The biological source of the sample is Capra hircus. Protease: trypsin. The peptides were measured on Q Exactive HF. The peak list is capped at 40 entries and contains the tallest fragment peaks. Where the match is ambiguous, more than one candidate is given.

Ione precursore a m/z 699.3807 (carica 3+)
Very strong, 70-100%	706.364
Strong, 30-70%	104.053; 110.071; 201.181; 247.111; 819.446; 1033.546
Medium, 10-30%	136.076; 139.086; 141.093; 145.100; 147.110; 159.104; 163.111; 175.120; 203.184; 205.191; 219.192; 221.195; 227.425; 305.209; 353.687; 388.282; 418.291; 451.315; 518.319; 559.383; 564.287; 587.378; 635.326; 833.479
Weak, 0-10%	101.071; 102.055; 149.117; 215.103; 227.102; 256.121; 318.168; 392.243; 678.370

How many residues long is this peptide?
The peptide is 15 residues long.

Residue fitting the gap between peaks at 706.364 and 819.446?
With a residue mass of 113.084, leucine or isoleucine (L/I) matches the gap of 113.082.

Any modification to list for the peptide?
Yep: an iTRAQ 8-plex tag on the N-terminus and an iTRAQ 8-plex tag on K13.

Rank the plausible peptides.
[+304.2054]-SGDAAIVDMVPGK[+304.2054]PM - 99%

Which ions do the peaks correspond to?
247.111 y2 | 833.479 y5 | 392.243 b1 | 564.287 b3 | 635.326 b4 | 706.364 b5 | 819.446 b6 | 1033.546 b8 | 678.370 a5 | 215.103 internal VD | 587.378 internal PGK[+304.2054] | 104.053 imm. M | 305.209 intact tag

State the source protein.
Elongation factor 1-alpha (EEF1A1, A0A452E2H7), residues 396 to 410 (shared; other genes: 1).

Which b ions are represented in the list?
b1, b3, b4, b5, b6 and b8.

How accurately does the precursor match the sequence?
Theory gives m/z 699.3828; the error is then -3.1 ppm.

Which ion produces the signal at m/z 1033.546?
At m/z 1033.546 the ion is b8, which denotes the first 8 residues (SGDAAIVD), charge 1+.